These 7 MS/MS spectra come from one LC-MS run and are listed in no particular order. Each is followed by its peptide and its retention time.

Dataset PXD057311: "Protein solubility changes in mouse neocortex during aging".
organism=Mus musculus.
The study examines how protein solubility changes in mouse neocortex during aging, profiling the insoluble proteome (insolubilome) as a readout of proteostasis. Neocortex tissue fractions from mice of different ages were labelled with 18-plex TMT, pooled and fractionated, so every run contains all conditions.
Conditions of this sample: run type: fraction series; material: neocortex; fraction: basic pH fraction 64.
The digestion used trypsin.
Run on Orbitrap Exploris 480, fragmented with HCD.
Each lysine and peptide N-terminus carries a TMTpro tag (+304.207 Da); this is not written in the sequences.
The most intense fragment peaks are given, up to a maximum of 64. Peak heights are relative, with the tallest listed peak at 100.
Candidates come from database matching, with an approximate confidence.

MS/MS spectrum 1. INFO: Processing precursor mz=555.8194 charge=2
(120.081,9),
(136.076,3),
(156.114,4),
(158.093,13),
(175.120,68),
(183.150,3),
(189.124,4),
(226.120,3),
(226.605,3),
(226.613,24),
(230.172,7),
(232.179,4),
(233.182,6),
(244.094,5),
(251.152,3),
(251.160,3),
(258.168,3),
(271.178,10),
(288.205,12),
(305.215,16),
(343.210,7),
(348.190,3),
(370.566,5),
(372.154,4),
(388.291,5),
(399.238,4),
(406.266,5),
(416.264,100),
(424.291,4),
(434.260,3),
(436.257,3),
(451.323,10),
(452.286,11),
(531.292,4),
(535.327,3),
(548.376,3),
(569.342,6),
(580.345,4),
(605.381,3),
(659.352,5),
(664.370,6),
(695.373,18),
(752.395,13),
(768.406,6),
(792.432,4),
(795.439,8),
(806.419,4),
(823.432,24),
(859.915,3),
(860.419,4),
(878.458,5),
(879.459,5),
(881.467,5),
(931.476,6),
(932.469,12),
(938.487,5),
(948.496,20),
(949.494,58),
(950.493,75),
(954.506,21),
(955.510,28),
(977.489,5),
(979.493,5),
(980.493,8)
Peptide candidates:
- FQDGAIR (0.99)
Fragment assignments: 416.264 = y4 | 175.120 = y1 | 823.432 = b5 | 695.373 = b3 | 305.215 = whole tag | 752.395 = b4 | 158.093 = y1-17 | 288.205 = y2 | 452.286 = b1 | 271.178 = y2-17 | 120.081 = F immonium | 795.439 = a5 | 659.352 = y6 | 244.094 = internal QD | 372.154 = internal QDGA | 531.292 = y5 | 424.291 = a1 | 580.345 = b2 | 399.238 = y4-17
Elution time: 42.6 minutes

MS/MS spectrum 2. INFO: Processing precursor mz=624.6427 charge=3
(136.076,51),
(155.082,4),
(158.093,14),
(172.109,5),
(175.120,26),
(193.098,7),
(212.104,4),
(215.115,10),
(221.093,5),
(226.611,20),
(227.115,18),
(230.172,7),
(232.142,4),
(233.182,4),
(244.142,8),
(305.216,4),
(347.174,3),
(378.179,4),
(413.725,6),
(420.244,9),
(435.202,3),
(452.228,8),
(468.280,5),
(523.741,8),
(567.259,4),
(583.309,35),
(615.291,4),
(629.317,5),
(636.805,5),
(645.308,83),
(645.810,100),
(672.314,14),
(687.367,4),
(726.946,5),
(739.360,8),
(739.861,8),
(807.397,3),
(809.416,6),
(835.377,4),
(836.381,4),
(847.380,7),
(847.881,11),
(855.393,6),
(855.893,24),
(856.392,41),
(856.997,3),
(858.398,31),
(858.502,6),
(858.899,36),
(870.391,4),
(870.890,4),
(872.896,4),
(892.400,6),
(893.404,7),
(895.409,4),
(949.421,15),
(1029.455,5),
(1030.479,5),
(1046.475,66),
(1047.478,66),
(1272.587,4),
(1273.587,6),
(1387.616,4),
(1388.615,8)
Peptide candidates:
- YDSRPGGYGYGYGR (0.99)
Fragment assignments: 645.810 = y12(2+) M+1 | 645.308 = y12(2+) | 1047.478 = y10 M+1 | 1046.475 = y10 | 136.076 = Y immonium | 583.309 = b2 | 175.120 = y1 | 949.421 = y9 | 672.314 = y6 | 158.093 = y1-17 | 215.115 = y2-17 | 739.861 = b11(2+) M+1 | 452.228 = y4 | 523.741 = y10(2+) | 244.142 = internal SR | 739.360 = b11(2+) | 893.404 = y8 M+1 | 193.098 = internal GY-28 | 809.416 = b4-17 | 892.400 = y8 | 413.725 = b4(2+) | 1273.587 = y12-17 M+1 | 221.093 = internal GY | 629.317 = b9(2+) | 468.280 = b1 | 1029.455 = y10-17 | 232.142 = y2 | 836.381 = y7 M+1 | 615.291 = y5 | 305.216 = whole tag | 1387.616 = y13-17 | 835.377 = y7 | 1272.587 = y12-17 | 155.082 = internal PG | 212.104 = internal PGG | 378.179 = y3-17 | 435.202 = y4-17
Elution time: 44.0 minutes

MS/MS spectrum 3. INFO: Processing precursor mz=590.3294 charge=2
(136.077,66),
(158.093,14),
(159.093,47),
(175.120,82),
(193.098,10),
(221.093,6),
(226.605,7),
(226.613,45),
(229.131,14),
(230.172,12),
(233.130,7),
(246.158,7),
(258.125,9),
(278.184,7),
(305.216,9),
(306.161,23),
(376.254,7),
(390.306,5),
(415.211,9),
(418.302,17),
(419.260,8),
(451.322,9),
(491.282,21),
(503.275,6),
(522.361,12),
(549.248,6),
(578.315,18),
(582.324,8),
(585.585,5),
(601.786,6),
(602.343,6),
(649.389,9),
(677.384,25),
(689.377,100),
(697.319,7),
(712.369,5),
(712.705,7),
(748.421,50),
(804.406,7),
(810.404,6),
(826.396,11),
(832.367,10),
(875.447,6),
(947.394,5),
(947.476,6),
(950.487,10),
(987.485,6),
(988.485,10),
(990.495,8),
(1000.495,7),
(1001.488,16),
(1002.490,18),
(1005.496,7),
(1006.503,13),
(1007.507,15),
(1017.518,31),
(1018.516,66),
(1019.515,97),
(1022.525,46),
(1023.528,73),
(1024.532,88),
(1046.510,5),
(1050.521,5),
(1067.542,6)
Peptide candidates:
- ADSVAWAR (0.99)
Fragment assignments: 689.377 = y6 | 175.120 = y1 | 748.421 = b5 | 159.093 = W immonium | 677.384 = b4 | 491.282 = b2 | 578.315 = b3 | 158.093 = y1-17 | 229.131 = y2-17 | 305.216 = whole tag | 649.389 = a4 | 415.211 = y3-17 | 804.406 = y7 | 376.254 = b1 | 246.158 = y2 | 602.343 = y5 | 503.275 = y4
Elution time: 50.7 minutes

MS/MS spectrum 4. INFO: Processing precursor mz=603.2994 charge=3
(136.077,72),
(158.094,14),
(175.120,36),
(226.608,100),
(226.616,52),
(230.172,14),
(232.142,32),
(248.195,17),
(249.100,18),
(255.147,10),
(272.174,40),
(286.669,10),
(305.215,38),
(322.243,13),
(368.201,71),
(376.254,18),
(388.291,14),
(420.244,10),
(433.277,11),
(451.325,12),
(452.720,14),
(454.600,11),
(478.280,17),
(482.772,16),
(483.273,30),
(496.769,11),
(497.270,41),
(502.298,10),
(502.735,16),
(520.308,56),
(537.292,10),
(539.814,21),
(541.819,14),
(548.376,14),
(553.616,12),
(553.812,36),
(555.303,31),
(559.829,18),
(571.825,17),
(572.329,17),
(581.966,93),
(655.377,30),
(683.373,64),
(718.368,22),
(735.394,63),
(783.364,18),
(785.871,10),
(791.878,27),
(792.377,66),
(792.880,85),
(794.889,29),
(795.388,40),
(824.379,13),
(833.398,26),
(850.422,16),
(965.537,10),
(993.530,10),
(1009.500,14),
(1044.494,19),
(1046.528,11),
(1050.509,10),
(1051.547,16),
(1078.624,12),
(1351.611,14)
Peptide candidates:
- AGSYM[Oxidation]QDYGSRPR (0.99)
Fragment assignments: 581.966 = prec-64(3+) | 136.077 = Y immonium | 368.201 = y6(2+) | 683.373 = b4 | 735.394 = y6 | 520.308 = b3 | 272.174 = y2 | 305.215 = whole tag | 175.120 = y1 | 555.303 = y5-17 | 655.377 = a4 | 833.398 = y7-17 | 718.368 = y6-17 | 376.254 = b1 | 572.329 = y5 | 850.422 = y7 | 158.094 = y1-17 | 1009.500 = b7-64 | 433.277 = b2 | 502.298 = b3-18 | 286.669 = y5(2+) | 255.147 = y2-17
Elution time: 19.8 minutes

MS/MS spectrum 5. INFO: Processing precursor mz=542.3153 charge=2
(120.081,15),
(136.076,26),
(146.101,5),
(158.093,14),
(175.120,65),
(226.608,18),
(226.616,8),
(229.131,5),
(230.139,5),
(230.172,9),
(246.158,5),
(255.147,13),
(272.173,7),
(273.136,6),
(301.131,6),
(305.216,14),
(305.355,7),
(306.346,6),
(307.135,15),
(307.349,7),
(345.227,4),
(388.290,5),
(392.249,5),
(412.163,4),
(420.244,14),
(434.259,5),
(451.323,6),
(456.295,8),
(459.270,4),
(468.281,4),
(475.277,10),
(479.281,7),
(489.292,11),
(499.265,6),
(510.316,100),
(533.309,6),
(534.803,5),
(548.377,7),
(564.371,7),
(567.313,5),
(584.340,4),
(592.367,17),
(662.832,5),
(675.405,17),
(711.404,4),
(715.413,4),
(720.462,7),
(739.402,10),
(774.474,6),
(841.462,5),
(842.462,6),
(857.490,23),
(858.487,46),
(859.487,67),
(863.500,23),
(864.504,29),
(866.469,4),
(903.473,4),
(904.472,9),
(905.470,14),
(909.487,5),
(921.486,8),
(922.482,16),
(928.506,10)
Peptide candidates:
- SSLM[Oxidation]VAR (0.99)
Fragment assignments: 510.316 = prec-64(2+) | 175.120 = y1 | 592.367 = b3 | 675.405 = b4-64 | 158.093 = y1-17 | 305.216 = whole tag | 739.402 = b4 | 564.371 = a3 | 479.281 = b2 | 533.309 = prec-18(2+) | 774.474 = b5-64 | 229.131 = y2-17 | 392.249 = b1 | 246.158 = y2 | 711.404 = a4 | 345.227 = y3
Elution time: 26.6 minutes

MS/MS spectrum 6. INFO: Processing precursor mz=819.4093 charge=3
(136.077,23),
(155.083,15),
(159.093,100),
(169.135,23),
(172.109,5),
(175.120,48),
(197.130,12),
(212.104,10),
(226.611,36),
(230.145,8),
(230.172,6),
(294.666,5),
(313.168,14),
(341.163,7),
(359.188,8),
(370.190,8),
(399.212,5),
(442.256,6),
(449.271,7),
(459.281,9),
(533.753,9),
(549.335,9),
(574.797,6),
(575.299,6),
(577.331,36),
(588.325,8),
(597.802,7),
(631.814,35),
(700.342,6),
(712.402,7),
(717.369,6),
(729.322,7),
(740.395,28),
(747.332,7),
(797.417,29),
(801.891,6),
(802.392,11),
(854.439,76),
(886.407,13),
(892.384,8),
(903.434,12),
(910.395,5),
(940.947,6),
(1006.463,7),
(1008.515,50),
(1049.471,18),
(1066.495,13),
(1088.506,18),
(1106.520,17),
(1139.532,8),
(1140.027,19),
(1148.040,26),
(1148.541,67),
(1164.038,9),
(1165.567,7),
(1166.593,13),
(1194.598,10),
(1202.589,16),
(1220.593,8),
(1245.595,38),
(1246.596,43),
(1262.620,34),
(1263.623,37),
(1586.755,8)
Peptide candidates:
- GSQYGGPGWPVYGEEEAGRR (0.99)
Fragment assignments: 159.093 = W immonium | 854.439 = b6 | 1148.541 = y10-17 | 1008.515 = b8 | 175.120 = y1 | 1246.596 = y11-17 M+1 | 1245.595 = y11-17 | 1263.623 = y11 M+1 | 577.331 = b3 | 631.814 = y11(2+) | 1262.620 = y11 | 797.417 = b5 | 740.395 = b4 | 169.135 = internal PV-28 | 136.077 = Y immonium | 1049.471 = y9-17 | 155.083 = internal GP | 1066.495 = y9 | 886.407 = y8-17 | 1166.593 = a9 | 903.434 = y8 | 197.130 = internal PV | 802.392 = y14(2+) M+1 | 212.104 = internal GGP | 1194.598 = b9 | 549.335 = a3 | 533.753 = y9(2+) | 459.281 = y4 | 359.188 = y6(2+) | 230.145 = y4(2+) | 588.325 = y5 | 449.271 = b2 | 1165.567 = y10 | 341.163 = internal PGW | 712.402 = a4 | 442.256 = y4-17 | 717.369 = y6 | 801.891 = y14(2+) | 700.342 = y6-17 | 294.666 = y5(2+)
Elution time: 72.7 minutes

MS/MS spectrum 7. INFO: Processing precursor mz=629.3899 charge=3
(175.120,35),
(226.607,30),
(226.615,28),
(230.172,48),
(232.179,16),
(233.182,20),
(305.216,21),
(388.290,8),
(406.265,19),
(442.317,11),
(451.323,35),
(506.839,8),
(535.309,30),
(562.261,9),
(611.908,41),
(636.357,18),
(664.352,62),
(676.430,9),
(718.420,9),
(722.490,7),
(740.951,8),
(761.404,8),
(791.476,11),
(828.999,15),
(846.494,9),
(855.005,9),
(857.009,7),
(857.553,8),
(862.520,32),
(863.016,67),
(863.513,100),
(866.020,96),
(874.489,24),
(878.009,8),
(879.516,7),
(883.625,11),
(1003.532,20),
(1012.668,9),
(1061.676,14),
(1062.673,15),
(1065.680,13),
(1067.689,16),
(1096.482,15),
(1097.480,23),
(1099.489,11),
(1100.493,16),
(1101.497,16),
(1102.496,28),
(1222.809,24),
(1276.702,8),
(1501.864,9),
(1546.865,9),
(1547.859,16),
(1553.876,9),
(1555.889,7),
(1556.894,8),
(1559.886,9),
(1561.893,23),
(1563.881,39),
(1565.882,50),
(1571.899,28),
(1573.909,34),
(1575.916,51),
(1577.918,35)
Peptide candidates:
- TEEPIEKK (0.99)
Fragment assignments: 664.352 = b3 | 611.908 = y5(2+) | 451.323 = y1 | 535.309 = b2 | 1222.809 = y5 | 874.489 = b5 | 305.216 = whole tag | 1003.532 = b6 | 406.265 = b1 | 636.357 = a3 | 442.317 = y2(2+) | 883.625 = y2 | 1012.668 = y3 | 846.494 = a5 | 718.420 = b7(2+) | 676.430 = y6(2+) | 740.951 = y7(2+) | 506.839 = y3(2+) | 761.404 = b4
Elution time: 47.7 minutes